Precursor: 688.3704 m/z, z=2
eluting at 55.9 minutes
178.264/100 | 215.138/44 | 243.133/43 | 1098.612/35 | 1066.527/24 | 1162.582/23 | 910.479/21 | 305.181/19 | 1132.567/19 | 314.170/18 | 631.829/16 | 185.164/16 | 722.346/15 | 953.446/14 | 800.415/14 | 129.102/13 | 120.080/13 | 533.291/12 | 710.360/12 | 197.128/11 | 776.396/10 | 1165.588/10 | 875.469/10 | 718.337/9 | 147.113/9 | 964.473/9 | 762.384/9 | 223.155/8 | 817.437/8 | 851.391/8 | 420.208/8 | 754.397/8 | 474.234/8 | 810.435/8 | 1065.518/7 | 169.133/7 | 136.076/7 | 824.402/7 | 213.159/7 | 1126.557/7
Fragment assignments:
710.360	y5
824.402	y6 +N
953.446	y7 +E
1066.527	y8 +I
1165.588	y9 +V
631.829	y10²⁺ +P
120.080	imm(F)
136.076	imm(Y)
Putative IDs: {"IPVIENPQYFR": "99%"}
Formula: C65H98N16O17
Explained intensity: 16%
Bond coverage: 6 of 10
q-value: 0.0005
Protein: Tyrosine-protein kinase receptor (NTRK3, A0A2I3M291)
Protein positions: 508-518
Measured neutral mass: 1374.726 Da
Apparently also in the isolation window: LEAELAAHEPAIQGVLDTGK, charge 3, m/z 688.03; its peaks: y1 147.113, b2 243.133, y3 305.181, b3 314.170, y4 420.208, y5 533.291, y8 817.437, b9 964.473, y11 1098.612, b11 1132.567

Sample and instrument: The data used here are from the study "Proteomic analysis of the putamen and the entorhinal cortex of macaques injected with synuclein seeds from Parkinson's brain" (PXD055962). Recorded for this sample: organism: Papio (baboon). The protease here was trypsin. The instrument was Orbitrap Fusion Lumos, and the fragmentation method was HCD.